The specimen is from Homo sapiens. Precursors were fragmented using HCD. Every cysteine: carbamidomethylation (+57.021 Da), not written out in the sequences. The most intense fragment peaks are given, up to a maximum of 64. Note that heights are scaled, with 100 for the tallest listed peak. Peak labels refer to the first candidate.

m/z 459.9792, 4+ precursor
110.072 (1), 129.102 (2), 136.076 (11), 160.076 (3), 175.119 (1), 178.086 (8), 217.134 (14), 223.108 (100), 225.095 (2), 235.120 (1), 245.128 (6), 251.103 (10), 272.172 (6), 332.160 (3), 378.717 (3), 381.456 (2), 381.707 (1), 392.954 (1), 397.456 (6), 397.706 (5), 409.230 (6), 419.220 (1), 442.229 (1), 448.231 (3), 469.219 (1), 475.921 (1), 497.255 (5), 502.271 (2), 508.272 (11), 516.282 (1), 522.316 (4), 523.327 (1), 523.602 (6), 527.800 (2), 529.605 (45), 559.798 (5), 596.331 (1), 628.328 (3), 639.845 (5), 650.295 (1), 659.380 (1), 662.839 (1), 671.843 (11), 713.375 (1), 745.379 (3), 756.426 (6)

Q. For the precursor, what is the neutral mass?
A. The value is 1835.888 Da, the product of (m/z − 1.00728) and 4.

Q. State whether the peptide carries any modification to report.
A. Yes, specifically oxidation on M8.

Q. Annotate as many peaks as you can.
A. 175.119 = y1 +R, 272.172 = y2 +P, 409.230 = y3 +H, 522.316 = y4 +L, 659.380 = y5 +H, 756.426 = y6 +P, 378.717 = y6(2+), 516.282 = y8(2+) +M(+15.99)K, 559.798 = y9(2+) +S, 628.328 = y10(2+) +H, 419.220 = y10(3+), 671.843 = y11(2+) +S, 448.231 = y11(3+), 745.379 = y12(2+) +F, 497.255 = y12(3+), 529.605 = y13(3+) +P, 397.456 = y13(4+), 251.103 = b2 +SY, 527.800 = y9-64(2+), 596.331 = y10-64(2+), 639.845 = y11-64(2+), 662.839 = y11-18(2+), 713.375 = y12-64(2+), 223.108 = a2, 217.134 = internal PF-28, 235.120 = internal PH, 245.128 = internal PF, 332.160 = internal PFS, 469.219 = internal PFSH, 110.072 = imm H, 136.076 = imm Y, 397.706 = y13(4+) iso1

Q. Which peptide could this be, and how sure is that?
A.
* SYPFSHSM(+15.99)KPHLHPR (99%)